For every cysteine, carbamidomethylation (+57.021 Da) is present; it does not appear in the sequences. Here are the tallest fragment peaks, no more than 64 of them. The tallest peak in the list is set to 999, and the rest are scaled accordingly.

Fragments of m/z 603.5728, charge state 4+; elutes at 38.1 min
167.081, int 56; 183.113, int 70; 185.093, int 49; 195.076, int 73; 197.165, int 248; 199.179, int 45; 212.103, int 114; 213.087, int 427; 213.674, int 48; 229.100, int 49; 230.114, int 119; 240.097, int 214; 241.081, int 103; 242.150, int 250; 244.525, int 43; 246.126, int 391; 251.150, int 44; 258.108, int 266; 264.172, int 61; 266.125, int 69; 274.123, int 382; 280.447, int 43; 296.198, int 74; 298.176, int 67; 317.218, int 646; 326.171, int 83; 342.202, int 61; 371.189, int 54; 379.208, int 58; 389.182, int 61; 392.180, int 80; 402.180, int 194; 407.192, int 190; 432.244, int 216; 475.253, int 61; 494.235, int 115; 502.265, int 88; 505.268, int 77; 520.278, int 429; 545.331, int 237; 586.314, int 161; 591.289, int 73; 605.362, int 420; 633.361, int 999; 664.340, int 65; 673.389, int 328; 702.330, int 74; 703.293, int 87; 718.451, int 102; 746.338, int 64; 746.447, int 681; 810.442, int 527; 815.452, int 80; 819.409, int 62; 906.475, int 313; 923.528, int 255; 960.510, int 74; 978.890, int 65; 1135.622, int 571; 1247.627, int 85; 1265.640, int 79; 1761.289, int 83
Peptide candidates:
#1 KYDLILCLQEPDIHQIDGLK	99%
Modifications: only the fixed ones
Matched intensity: 82%
Bonds covered: 12 of 19
From protein: Polyamine aminopropyltransferase (speE, A0A7K1P121)
Organism: Helicobacter pylori
Residues the ladder does not order: K1-D3, L8-E10, P11-D12, G18-K20
Fragment annotation: {"internal PD-CO": 185.09, "internal PD": 213.09, "internal QE-CO": 230.11, "internal QE-H2O": 240.10, "internal LQ": 242.15, "internal LC-CO": 246.13, "internal IH": 251.15, "internal QE": 258.11, "a2": 264.17, "internal HQ": 266.13, "internal LC": 274.12, "y3": 317.22, "internal PDI": 326.17, "internal DLI": 342.20, "internal LQE": 371.19, "y10^3": 379.21, "b3-H2O": 389.18, "internal YDL": 392.18, "internal CLQ": 402.18, "b3": 407.19, "y4": 432.24, "internal DIHQ": 494.24, "b4-H2O": 502.27, "internal YDLI": 505.27, "b4": 520.28, "y5": 545.33, "internal PDIHQ": 591.29, "a5": 605.36, "b5": 633.36, "y6": 673.39, "a6": 718.45, "b6": 746.45, "y7": 810.44, "b7": 906.48, "y8": 923.53, "y10": 1135.62, "y11-NH3": 1247.63}

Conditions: Sample details: organism: Helicobacter pylori. Proteolysis was carried out with trypsin.